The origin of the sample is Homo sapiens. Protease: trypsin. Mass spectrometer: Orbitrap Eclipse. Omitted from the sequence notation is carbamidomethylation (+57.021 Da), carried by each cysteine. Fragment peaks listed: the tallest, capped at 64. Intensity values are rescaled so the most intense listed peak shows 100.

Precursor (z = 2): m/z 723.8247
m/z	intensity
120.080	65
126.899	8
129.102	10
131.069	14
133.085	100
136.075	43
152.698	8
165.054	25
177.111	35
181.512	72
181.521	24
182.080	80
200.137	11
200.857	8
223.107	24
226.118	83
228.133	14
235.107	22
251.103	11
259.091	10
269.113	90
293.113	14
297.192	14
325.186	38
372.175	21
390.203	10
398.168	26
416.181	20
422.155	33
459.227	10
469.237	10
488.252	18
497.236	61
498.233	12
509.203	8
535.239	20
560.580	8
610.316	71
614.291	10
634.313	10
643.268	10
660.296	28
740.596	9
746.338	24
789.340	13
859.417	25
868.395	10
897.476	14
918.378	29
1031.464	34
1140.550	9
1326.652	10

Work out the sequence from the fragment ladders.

From precursor m/z 723.8247 and charge 2+, the neutral mass comes to 1445.635 Da.

The y series is read from the C-terminus and starts from water plus a proton (19.018):
y1 182.080: +163.062 = Y
y2 269.113: +87.033 = S
y3 416.181: +147.068 = F
From the final y ion to the full peptide (MH+): 1030.46 = a gap, left open

From the N-terminus, the b series, with one proton (1.007) as its origin:
b 398.168: +397.161 = a gap, left open
b 497.236: +99.068 = V
b 660.296: +163.060 = Y
b 789.340: +129.044 = E
b 918.378: +129.038 = E
b 1031.464: +113.086 = L/I
End of the b ladder to MH+ - H2O: 397.17 = a gap, left open

Sequence with mass gaps: <397.161>VYEELFSY. Leu and Ile weigh the same, so both are written L.

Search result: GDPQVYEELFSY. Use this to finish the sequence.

GDPQ accounts for the 397.161 gap (calc. 397.160).
Its calculated mass is 1445.635 Da, and the precursor gives 1445.635.

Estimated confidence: almost certain
Peak labels: y1 +Y 182.080; y2 +S 269.113; y3 +F 416.181; b4 398.168; b5 +V 497.236; b6 +Y 660.296; b7 +E 789.340; b8 +E 918.378; b9 +L 1031.464; y2-18 251.103; b6-17 643.268; a5 469.237; int. PQV 325.186; int. EEL 372.175; int. ELF 390.203; int. YEE 422.155; int. PQVY 488.252; int. YEEL 535.239; int. PQVYEE 746.338; imm. F 120.080; imm. Y 136.075